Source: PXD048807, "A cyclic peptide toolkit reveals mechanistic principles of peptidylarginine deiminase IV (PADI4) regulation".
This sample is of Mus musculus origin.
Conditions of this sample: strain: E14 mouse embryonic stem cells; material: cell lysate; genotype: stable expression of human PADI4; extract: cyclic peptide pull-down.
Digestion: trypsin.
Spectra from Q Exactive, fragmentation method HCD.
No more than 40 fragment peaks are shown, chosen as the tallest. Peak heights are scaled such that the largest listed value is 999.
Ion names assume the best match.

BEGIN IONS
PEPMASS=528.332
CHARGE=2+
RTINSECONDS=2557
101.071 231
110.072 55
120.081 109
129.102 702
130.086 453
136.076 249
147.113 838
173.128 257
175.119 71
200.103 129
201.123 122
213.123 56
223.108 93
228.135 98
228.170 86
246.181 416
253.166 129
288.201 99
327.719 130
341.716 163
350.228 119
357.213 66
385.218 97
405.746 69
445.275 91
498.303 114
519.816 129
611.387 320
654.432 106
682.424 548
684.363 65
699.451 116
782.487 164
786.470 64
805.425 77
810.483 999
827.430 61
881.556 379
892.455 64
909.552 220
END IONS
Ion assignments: 147.113 = y1 +K; 246.181 = y2 +V; 445.275 = y4 +AQ; 786.470 = y7 +DIL; 385.218 = b3 +IRD; 498.303 = b4 +I; 611.387 = b5 +L; 682.424 = b6 +A; 341.716 = b6^2; 810.483 = b7 +Q; 405.746 = b7^2; 909.552 = b8 +V; 129.102 = y1-18; 130.086 = y1-17; 228.170 = y2-18; 357.213 = y3-17; 253.166 = b2-17; 654.432 = a6; 782.487 = a7; 881.556 = a8; 519.816 = parent-17^2; 200.103 = int AQ; 228.135 = int QV; 101.071 = immonium Q
Top candidate: IRDILAQVK (prob. 0.99)
Modified residues: none; Calculated mass: 1054.6499 Da; Intensity explained: 79%; Bond coverage: 7 of 8; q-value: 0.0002; Species: Mus musculus; Precursor neutral mass: 1054.649 Da